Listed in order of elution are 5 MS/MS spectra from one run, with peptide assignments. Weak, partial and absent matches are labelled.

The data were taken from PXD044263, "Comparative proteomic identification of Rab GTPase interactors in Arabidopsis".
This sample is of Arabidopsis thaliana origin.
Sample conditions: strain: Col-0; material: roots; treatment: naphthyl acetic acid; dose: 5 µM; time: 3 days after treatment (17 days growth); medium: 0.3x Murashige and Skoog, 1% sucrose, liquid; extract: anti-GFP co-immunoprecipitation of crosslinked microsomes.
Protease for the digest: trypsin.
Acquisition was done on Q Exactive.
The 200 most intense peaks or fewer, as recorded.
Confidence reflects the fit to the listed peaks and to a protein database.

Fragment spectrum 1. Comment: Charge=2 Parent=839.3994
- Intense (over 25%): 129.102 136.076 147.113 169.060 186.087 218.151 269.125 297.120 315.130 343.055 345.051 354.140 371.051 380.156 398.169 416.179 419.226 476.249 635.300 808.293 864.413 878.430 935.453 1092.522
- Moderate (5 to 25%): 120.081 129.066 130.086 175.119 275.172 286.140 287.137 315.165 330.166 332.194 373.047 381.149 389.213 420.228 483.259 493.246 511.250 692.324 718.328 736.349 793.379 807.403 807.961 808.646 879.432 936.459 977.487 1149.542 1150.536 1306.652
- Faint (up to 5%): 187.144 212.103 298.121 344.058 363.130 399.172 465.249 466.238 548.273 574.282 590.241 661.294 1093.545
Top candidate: EGQTID[+57.0215]VAATSESNAK
Confidence in the match: 0.50
Runners-up: EGQTIDVAATSE[+57.0215]SNAK (confidence 0.10)
The peaks do not settle the modification site.
Peak assignments for the leading candidate: 129.102 [y1-H2O], 130.086 [y1-NH3], 147.113 [y1], 169.060 [b2-H2O], 218.151 [y2], 287.137 [a3], 297.120 [b3-H2O], 298.121 [b3-H2O isotope], 315.130 [b3], 315.165 [y3-NH3], 332.194 [y3], 398.169 [b4-H2O], 399.172 [b4-H2O isotope], 416.179 [b4], 419.226 [y4], 420.228 [y4 isotope], 511.250 [b5-H2O], 548.273 [y5], 635.300 [y6], 736.349 [y7], 878.430 [y9], 879.432 [y9 isotope], 977.487 [y10], 1149.542 [y11], 1150.536 [y11 isotope]

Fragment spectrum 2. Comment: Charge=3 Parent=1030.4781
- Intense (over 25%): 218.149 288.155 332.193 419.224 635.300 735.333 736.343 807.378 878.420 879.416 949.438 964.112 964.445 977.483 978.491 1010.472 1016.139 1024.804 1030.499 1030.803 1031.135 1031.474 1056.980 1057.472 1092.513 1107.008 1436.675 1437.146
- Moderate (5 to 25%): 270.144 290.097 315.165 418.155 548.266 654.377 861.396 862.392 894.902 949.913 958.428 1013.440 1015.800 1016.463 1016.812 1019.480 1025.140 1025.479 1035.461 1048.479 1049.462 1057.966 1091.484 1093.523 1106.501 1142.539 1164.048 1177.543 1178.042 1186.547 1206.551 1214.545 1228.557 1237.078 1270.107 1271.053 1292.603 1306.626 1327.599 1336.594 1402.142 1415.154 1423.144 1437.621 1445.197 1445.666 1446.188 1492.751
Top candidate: SISSDQTTANANIKEGQTIDVAATSESNAK + a calcium ion in place of two protons (+37.947 Da) (site open)
Confidence in the match: 0.40
Peak assignments: 218.149 [y2], 270.144 [b3-H2O], 288.155 [b3], 315.165 [y3-NH3], 332.193 [y3], 418.155 [internal SESN], 419.224 [y4], 548.266 [y5], 635.300 [y6], 735.333 [b14 2+], 736.343 [y7], 807.378 [y8], 861.396 [y9-NH3], 862.392 [y9-NH3 isotope], 878.420 [y9], 879.416 [y9 isotope], 977.483 [y10], 978.491 [y10 isotope], 1024.804 [p-NH3 3+], 1025.140 [p-NH3 3+ isotope], 1025.479 [p-NH3 3+ 2nd isotope], 1056.980 [b20 2+], 1092.513 [y11], 1093.523 [y11 isotope], 1106.501 [b21 2+], 1107.008 [b21 2+ isotope], 1177.543 [b23 2+], 1327.599 [b26-NH3 2+]

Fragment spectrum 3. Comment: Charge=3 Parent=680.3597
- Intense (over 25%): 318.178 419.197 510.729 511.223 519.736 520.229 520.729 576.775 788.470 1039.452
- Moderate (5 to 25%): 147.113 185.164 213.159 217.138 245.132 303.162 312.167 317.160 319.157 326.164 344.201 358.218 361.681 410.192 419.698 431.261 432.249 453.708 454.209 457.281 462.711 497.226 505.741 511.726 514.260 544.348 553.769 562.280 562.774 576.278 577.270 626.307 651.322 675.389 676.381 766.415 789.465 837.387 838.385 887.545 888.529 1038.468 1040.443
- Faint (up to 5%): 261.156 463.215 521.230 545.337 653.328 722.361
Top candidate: ELRDHADSN[+0.9840]IVIMLIGNK
Confidence in the match: 0.80
Runners-up: ELRDHADSNIVIMLIGNK at M+1 (confidence 0.10)
Either deamidation, or the instrument picked a heavier isotope.
Peak assignments for the leading candidate: 147.113 [y1], 185.164 [internal IV-CO], 213.159 [internal IV], 217.138 [internal IM-CO], 245.132 [internal IM], 261.156 [y2], 317.160 [b5-H2O 2+], 318.178 [y3], 326.164 [b5 2+], 344.201 [internal VIM], 358.218 [internal IML], 361.681 [b6 2+], 410.192 [b7-H2O 2+], 419.197 [b7 2+], 419.698 [b7 2+ isotope], 431.261 [y4], 453.708 [b8-H2O 2+], 454.209 [b8-H2O 2+ isotope], 462.711 [b8 2+], 463.215 [b8 2+ isotope], 511.223 [b9-H2O 2+], 511.726 [b9-H2O 2+ isotope], 514.260 [b4], 520.229 [b9 2+], 520.729 [b9 2+ isotope], 521.230 [b9 2+ 2nd isotope], 544.348 [y5], 576.775 [b10 2+], 626.307 [b11 2+], 651.322 [b5], 675.389 [y6], 722.361 [b6], 788.470 [y7], 837.387 [b7], 838.385 [b7 isotope], 887.545 [y8], 1039.452 [b9]

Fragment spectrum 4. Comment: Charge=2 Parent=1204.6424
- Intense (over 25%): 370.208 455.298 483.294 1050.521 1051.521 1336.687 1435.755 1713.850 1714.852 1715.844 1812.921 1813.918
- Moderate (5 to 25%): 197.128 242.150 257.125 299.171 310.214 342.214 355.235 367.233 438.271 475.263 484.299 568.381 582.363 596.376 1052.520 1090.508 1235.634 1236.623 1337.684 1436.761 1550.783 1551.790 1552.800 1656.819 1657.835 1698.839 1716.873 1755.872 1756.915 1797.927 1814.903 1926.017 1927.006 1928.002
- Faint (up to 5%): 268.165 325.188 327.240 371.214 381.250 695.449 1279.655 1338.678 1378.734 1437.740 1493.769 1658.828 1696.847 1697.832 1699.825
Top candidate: GALGALLVYDVTK[+57.0215]PTTFENVSR
Confidence in the match: 0.75
Peak assignments: 242.150 [b3], 299.171 [b4], 342.214 [a5], 355.235 [internal LGAL], 370.208 [b5], 371.214 [b5 isotope], 455.298 [a6], 475.263 [y4], 483.294 [b6], 484.299 [b6 isotope], 568.381 [a7], 596.376 [b7], 695.449 [b8], 1050.521 [y9], 1051.521 [y9 isotope], 1052.520 [y9 2nd isotope], 1235.634 [y10], 1336.687 [y11], 1337.684 [y11 isotope], 1338.678 [y11 2nd isotope], 1435.755 [y12], 1436.761 [y12 isotope], 1550.783 [y13], 1551.790 [y13 isotope], 1552.800 [y13 2nd isotope], 1713.850 [y14], 1714.852 [y14 isotope], 1715.844 [y14 2nd isotope], 1812.921 [y15], 1813.918 [y15 isotope], 1926.017 [y16], 1927.006 [y16 isotope], 1928.002 [y16 2nd isotope]

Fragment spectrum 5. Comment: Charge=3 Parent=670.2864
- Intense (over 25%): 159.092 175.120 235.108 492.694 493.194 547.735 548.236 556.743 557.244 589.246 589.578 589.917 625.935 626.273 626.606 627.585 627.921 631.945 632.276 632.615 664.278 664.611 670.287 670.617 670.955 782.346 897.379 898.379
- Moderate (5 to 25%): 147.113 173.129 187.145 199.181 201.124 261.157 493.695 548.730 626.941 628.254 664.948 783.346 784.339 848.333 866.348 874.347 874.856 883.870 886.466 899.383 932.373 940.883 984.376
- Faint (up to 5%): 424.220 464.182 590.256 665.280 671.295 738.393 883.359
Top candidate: DFREYADFVFQEYGGK with a potassium ion in place of a proton (+37.956 Da); the site is not settled
Confidence in the match: 0.40
Peak assignments: 147.113 [y1], 235.108 [a2], 261.157 [y3], 424.220 [y4], 547.735 [y9-H2O 2+], 548.236 [y9-NH3 2+], 556.743 [y9 2+], 557.244 [y9 2+ isotope], 631.945 [y15 3+], 632.276 [y15 3+ isotope], 632.615 [y15 3+ 2nd isotope], 670.287 [p 3+], 670.617 [p 3+ isotope], 670.955 [p 3+ 2nd isotope], 671.295 [p 3+ 3rd isotope], 782.346 [b6], 783.346 [b6 isotope], 848.333 [y7-H2O], 866.348 [y7], 874.856 [b13 2+], 897.379 [b7], 898.379 [b7 isotope], 899.383 [b7 2nd isotope]